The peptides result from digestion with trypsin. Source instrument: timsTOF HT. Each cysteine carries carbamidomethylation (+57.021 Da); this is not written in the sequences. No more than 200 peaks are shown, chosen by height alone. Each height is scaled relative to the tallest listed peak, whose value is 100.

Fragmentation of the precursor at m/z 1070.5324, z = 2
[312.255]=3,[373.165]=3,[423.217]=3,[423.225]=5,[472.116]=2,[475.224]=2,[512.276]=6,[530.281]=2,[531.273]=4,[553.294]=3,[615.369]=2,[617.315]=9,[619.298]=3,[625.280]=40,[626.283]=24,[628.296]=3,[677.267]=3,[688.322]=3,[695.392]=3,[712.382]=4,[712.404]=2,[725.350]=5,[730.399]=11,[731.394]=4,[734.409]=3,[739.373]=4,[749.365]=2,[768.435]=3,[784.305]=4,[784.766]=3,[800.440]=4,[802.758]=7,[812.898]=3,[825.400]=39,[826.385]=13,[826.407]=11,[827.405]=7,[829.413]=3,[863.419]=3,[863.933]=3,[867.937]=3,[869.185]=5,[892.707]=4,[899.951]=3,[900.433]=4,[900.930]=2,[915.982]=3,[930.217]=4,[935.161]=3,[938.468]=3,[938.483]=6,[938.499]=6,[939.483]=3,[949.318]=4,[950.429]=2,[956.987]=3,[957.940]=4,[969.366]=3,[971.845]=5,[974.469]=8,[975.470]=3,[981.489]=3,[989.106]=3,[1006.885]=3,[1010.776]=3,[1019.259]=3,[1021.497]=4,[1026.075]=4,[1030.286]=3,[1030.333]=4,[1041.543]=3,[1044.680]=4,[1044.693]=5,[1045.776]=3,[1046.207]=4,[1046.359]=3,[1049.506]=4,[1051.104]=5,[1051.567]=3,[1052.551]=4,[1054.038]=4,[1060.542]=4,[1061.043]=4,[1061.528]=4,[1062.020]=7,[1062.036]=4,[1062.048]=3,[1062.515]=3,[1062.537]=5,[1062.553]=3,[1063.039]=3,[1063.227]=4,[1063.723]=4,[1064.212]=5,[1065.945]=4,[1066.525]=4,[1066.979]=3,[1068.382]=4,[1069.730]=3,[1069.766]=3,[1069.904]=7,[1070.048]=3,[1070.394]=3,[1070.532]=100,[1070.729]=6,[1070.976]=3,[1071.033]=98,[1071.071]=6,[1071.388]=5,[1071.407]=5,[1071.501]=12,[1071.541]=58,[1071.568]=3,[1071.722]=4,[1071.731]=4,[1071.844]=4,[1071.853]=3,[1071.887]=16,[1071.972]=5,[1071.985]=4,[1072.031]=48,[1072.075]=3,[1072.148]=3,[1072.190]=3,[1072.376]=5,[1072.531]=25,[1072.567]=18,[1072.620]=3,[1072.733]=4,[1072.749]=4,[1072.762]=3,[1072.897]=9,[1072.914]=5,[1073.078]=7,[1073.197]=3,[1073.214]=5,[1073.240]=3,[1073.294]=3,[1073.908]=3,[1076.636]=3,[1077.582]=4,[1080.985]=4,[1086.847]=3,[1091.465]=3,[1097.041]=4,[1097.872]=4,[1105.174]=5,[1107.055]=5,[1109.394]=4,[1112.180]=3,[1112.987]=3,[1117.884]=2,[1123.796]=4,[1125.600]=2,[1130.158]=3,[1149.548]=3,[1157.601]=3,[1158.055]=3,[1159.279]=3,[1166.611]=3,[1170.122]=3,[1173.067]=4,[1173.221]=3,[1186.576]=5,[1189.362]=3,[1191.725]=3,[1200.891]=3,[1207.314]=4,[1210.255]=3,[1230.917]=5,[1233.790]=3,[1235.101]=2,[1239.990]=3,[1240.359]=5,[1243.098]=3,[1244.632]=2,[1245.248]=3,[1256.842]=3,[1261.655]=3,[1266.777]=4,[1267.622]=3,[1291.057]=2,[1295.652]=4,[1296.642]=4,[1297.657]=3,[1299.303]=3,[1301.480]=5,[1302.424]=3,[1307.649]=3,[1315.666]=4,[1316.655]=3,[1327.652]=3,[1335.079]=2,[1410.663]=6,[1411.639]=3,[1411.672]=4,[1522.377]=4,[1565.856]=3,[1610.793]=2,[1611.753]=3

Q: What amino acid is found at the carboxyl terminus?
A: K = lysine.

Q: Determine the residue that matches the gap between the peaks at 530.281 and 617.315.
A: Gap of 87.034 observed, consistent with residue mass 87.032 for serine (S).

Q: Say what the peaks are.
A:
* 423.225 = y3
* 625.280 = y5
* 825.400 = y7
* 938.483 = y8
* 1051.567 = y9
* 1410.663 = y12
* 1610.793 = y14
* 530.281 = b5
* 617.315 = b6
* 730.399 = b7
* 974.469 = b9
* 1315.666 = b12
* 512.276 = b5-H2O
* 712.382 = b7-H2O
* 1061.528 = parent-H2O(2+)
* 1062.020 = parent-NH3(2+)
* 1070.532 = parent(2+)
* 626.283 = y5 iso1
* 826.407 = y7 iso1
* 827.405 = y7 iso2
* 939.483 = y8 iso1
* 975.470 = b9 iso1
* 1062.036 = parent-H2O(2+) iso1
* 1062.515 = parent-NH3(2+) iso1
* 1062.537 = parent-H2O(2+) iso2
* 1063.039 = parent-H2O(2+) iso3
* 1071.033 = parent(2+) iso1
* 1411.672 = y12 iso1

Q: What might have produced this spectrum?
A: LIDTSSLDEDLITVSDFEK
Reliability: firm, 99%

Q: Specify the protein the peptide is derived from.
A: UDP-N-acetylglucosamine 2-epimerase (NEF87_004311, A0ABY6HWX1), residues 396 to 414.